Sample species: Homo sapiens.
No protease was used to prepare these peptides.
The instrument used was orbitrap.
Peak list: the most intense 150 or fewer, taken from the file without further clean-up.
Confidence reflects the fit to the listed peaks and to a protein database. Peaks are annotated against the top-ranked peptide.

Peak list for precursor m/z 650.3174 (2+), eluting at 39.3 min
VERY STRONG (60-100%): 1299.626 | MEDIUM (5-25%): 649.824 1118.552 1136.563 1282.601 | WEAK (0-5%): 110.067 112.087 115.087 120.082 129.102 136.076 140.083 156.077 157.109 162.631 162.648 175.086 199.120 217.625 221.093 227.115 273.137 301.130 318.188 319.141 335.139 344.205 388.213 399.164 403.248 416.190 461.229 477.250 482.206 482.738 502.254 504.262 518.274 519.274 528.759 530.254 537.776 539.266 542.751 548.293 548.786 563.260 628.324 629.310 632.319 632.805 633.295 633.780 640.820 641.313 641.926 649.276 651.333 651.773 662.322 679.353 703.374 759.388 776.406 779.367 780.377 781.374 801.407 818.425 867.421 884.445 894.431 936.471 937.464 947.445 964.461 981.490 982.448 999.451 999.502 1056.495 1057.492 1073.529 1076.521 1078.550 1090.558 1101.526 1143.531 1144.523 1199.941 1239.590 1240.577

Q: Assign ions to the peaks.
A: 112.09 [imm R-NH3], 120.08 [imm F], 136.08 [imm Y], 227.12 [b2-NH3+], 301.13 [y2-H2O+], 319.14 [y2+], 399.16 [b4-NH3+], 416.19 [b4+], 482.21 [y3+], 482.74 [b8-NH3++], 563.26 [b5+], 641.31 [precursor-H2O++], 662.32 [b6+], 801.41 [b7-NH3+], 818.43 [b7+], 867.42 [y6-NH3+], 884.45 [y6+], 964.46 [b8-NH3+], 981.49 [b8+], 982.45 [y7-NH3+], 1056.50 [y8+], 1057.49 [y8+ iso1], 1090.56 [a9+], 1101.53 [b9-NH3+], 1118.55 [b9+], 1143.53 [y9+], 1299.63 [precursor+]

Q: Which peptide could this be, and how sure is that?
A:
  RSGDFVRYHY (prob. 0.99)